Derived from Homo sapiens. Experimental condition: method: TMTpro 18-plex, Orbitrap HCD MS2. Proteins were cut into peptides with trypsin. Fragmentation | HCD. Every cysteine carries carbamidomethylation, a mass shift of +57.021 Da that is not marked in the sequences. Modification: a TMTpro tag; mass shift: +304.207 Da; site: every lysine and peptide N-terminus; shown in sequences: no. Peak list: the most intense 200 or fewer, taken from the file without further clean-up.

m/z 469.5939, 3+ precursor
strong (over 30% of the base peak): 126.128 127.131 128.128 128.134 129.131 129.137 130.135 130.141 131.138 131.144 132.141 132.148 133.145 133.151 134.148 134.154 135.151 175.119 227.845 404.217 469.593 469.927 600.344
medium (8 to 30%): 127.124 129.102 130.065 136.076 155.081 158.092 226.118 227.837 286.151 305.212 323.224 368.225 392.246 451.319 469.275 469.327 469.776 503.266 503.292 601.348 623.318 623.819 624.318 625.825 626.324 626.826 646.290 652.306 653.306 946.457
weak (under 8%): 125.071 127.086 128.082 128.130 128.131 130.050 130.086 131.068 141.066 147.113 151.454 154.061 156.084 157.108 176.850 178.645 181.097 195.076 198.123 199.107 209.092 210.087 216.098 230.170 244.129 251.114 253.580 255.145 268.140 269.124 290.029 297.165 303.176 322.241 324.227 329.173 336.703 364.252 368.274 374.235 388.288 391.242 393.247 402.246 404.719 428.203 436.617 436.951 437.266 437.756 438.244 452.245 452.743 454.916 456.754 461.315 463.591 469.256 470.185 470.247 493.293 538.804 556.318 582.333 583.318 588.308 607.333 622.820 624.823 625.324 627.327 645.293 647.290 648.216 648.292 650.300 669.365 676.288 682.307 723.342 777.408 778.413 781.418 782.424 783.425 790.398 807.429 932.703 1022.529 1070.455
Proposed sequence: RGSSDPTVQR (99%)
PTMs: only the fixed ones
Molecular formula: C51[13C]7H100N18[15N]2O20
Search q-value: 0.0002
Protein: Protein CLEC16A (CLEC16A, Q2KHT3)
Protein's organism: Homo sapiens
Observed mass: 1405.760 Da
Order not fixed by the main ion series: G2-S3, S4-D5
Fragment annotation:
126.128  reporter
127.124  reporter
127.131  reporter
128.128  reporter
128.130  reporter
128.131  reporter
128.134  reporter
129.131  reporter
129.137  reporter
130.135  reporter
130.141  reporter
131.138  reporter
131.144  reporter
132.141  reporter
132.148  reporter
133.145  reporter
133.151  reporter
134.148  reporter
134.154  reporter
135.151  reporter
157.108  y(1)-H2O
158.092  y(1)-NH3
175.119  y(1)
268.140  y(7)^3
286.151  y(2)-NH3
303.176  y(2)
305.212  cleaved tag
402.246  y(3)
404.217  b(5)^2
404.719  b(5)^2 M+1
452.743  b(6)^2
461.315  b(1)
463.591  precursor-H2O^3
469.593  precursor^3
469.927  precursor^3 M+1
503.266  b(7)^2
503.292  y(4)
582.333  y(5)-H2O
583.318  y(5)-NH3
600.344  y(5)
601.348  y(5) M+1
790.398  b(5)-NH3
807.429  b(5)
946.457  y(9)